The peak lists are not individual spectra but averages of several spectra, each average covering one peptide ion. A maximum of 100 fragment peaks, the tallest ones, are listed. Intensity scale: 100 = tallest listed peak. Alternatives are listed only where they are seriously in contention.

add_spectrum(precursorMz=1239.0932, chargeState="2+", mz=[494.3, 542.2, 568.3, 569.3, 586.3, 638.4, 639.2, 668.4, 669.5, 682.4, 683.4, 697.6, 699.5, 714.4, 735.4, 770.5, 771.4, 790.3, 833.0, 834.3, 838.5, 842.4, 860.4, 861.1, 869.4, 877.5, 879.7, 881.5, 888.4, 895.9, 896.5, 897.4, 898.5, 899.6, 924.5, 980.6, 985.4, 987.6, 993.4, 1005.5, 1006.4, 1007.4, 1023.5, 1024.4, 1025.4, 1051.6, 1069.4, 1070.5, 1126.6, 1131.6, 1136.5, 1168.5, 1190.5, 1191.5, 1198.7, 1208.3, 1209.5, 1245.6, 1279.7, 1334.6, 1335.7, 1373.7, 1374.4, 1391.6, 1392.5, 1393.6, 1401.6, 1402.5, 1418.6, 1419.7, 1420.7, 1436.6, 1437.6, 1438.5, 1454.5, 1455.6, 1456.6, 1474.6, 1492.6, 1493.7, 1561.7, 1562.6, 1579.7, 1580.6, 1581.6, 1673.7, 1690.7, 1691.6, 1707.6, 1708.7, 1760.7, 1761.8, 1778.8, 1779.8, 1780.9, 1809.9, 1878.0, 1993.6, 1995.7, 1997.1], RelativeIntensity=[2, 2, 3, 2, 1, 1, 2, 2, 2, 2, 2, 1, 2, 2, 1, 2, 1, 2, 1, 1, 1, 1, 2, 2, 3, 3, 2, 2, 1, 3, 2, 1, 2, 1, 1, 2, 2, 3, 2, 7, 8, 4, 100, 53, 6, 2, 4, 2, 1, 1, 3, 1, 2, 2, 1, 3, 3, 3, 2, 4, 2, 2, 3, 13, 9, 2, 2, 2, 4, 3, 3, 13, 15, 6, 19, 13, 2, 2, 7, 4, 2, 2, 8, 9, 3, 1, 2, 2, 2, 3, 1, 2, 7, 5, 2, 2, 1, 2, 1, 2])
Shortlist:
#1 IEQDNVAQSTGTPIPGSNGETAYK, probability 98%
Calculated mass: 2476.1718 Da
Intensity explained: 68%
Protein: Hydroxamate siderophore receptor FhuE (fhuE, P16869)
Location: 559-582
Protein's organism: Escherichia coli
Stretches of unproven order: I1-V6, A7-Q8, T12-P13, P15-G16, S17-K24
Peak identities:
1023.5: y10
1024.4: y10 isotope
1454.5: b14
1437.6: b14-NH3
1436.6: b14-H2O
1455.6: b14 isotope
1391.6: y14
1392.5: y14 isotope
1579.7: y16
1006.4: y10-NH3
1778.8: y18
1492.6: y15
1005.5: y10-H2O
1438.5: b14-NH3 isotope
1779.8: y18 isotope
1334.6: y13
1069.4: b10-NH3
1493.7: y15 isotope
1007.4: y10-NH3 isotope
869.4: y8
1136.5: y11
1691.6: y17-NH3 isotope
1335.7: y13 isotope
898.5: b8
1474.6: y15-H2O
1690.7: y17-NH3
1070.5: b10-NH3 isotope
899.6: b8 isotope

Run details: Sample organism: Escherichia coli. The fragmentation method was CID. Fragments were measured at unit resolution, so match them within 0.5 m/z.